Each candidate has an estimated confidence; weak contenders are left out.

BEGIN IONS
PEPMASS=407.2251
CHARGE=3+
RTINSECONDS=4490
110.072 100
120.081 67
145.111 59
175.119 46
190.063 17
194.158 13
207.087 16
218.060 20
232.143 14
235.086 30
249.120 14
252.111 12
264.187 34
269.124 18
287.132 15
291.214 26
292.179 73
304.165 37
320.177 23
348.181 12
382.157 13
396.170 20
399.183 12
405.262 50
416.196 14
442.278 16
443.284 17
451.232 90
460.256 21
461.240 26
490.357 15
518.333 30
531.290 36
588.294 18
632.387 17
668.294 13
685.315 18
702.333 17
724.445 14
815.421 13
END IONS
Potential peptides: {"[+144.1021]-FLINHFER": "99%"}
Formula: C55[13C]3H86N15[15N]O13; Theoretical neutral mass: 1218.6631 Da; Precursor mass error: -7.9 ppm; Explained intensity: 61%; Cleavages seen: 7 of 7; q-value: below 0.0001; Protein: DNA topoisomerase 1 (topA, B7J3B6); Position in protein: 525-532; Taxon: Acidithiobacillus ferrooxidans; Residues whose order the peaks leave open: none
Fragment ions: y1 = 175.119 | y2 = 304.165 | y3 = 451.232 | y4 = 588.294 | y5 = 702.333 | y6 = 815.421 | b1 = 292.179 | b2 = 405.262 | b4 = 632.387 | y2-NH3 = 287.132 | y5-NH3 = 685.315 | a1 = 264.187 | a3 = 490.357 | internal NH = 252.111 | immonium H = 110.072 | immonium F = 120.081 | whole tag = 145.111

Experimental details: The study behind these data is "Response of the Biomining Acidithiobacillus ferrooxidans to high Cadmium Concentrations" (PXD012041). Source organism: Acidithiobacillus ferrooxidans ATCC 53993. Recorded for this sample: strain: ATCC 53993; material: cells; itraq mix: control (114), adapted to 100 mM CdSO4 (115), 60 min shock in 75 mM CdSO4 (116). The proteins were cleaved with trypsin. Data were collected on TripleTOF 5600.